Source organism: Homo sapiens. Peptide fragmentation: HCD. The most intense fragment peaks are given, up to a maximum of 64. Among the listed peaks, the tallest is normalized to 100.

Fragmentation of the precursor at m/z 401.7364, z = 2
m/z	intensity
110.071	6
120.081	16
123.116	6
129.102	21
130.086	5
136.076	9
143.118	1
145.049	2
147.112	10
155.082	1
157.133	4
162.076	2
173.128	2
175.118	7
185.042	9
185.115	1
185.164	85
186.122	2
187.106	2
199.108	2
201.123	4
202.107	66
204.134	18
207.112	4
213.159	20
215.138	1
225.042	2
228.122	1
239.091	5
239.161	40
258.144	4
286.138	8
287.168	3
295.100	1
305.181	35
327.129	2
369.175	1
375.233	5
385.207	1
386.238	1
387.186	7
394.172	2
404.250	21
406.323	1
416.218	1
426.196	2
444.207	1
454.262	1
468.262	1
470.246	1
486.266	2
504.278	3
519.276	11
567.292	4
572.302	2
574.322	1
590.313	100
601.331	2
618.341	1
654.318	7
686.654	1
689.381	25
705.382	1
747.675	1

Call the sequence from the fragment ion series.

The precursor ion (m/z 401.7364, charge 2+) has a neutral mass of 801.458 Da.

y ions in order from the C-terminus, measured from water plus a proton (19.018):
y1 147.112: +128.094 = K
y2 204.134: +57.022 = G
y3 305.181: +101.047 = T
y4 404.250: +99.069 = V
y5 519.276: +115.026 = maybe D
y6 590.313: +71.037 = A
y7 689.381: +99.068 = V
What is left from the last y ion to MH+: 113.08 = L/I

Putting the steps together: LVA(115.026 Da)VTGK. This is not a full sequence. Leu and Ile weigh the same, so both are written L.

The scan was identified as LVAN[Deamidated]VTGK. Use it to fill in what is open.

The gap of 115.026 is N[Deamidated], calculated 115.027.
The whole peptide comes to 801.460 Da, against 801.458 measured.

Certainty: 99%
Peak labels:
  129.102 y1-H2O
  130.086 y1-NH3
  147.112 y1
  173.128 internal-VT-CO
  185.164 a2
  186.122 y2-H2O
  187.106 y2-NH3
  201.123 internal-VT
  204.134 y2
  213.159 b2
  258.144 internal-VTG
  286.138 internal-VAN[Deamidated]
  287.168 y3-H2O
  305.181 y3
  385.207 internal-VAN[Deamidated]V
  386.238 y4-H2O
  387.186 internal-AN[Deamidated]VT
  404.250 y4
  519.276 y5
  572.302 y6-H2O
  590.313 y6
  689.381 y7